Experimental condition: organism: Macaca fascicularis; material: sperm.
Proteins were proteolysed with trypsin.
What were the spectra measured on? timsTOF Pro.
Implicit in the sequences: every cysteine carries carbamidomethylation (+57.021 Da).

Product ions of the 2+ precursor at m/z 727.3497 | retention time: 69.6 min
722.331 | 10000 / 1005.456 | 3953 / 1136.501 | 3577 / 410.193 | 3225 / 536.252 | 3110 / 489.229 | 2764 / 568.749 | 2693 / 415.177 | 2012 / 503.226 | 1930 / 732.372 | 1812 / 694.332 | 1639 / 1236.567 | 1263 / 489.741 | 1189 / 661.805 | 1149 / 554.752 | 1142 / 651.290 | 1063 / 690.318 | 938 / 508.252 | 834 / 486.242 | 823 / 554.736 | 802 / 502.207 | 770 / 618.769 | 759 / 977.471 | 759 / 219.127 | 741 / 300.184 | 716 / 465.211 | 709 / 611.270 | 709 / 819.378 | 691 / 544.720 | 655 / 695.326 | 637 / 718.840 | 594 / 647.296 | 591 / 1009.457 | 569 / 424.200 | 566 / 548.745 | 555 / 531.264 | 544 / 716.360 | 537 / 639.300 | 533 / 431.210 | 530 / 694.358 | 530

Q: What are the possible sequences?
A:
#1 AAQHGAWPWMVSL (99%)

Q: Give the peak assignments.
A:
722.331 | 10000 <b7> / 1005.456 | 3953 <b9> / 1136.501 | 3577 <b10> / 410.193 | 3225 <b8^2> / 536.252 | 3110 <b6> / 489.229 | 2764 <?> / 568.749 | 2693 <b10^2> / 415.177 | 2012 <int PWM> / 503.226 | 1930 <b9^2> / 732.372 | 1812 <y6> / 694.332 | 1639 <a7> / 1236.567 | 1263 <?> / 489.741 | 1189 <?> / 661.805 | 1149 <b12^2> / 554.752 | 1142 <?> / 651.290 | 1063 <?> / 690.318 | 938 <?> / 508.252 | 834 <?> / 486.242 | 823 <?> / 554.736 | 802 <?> / 502.207 | 770 <?> / 618.769 | 759 <?> / 977.471 | 759 <?> / 219.127 | 741 <?> / 300.184 | 716 <y3-H2O> / 465.211 | 709 <b5> / 611.270 | 709 <?> / 819.378 | 691 <b8> / 544.720 | 655 <?> / 695.326 | 637 <?> / 718.840 | 594 <precursor-NH3^2> / 647.296 | 591 <y11-H2O^2> / 1009.457 | 569 <?> / 424.200 | 566 <?> / 548.745 | 555 <?> / 531.264 | 544 <?> / 716.360 | 537 <?> / 639.300 | 533 <?> / 431.210 | 530 <?> / 694.358 | 530 <?>

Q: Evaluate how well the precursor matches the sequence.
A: Calc. m/z 727.3559, error -8.5 ppm.

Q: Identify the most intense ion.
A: Ion b7 is the peak at m/z 722.331: the first 7 residues (AAQHGAW), charge 1+.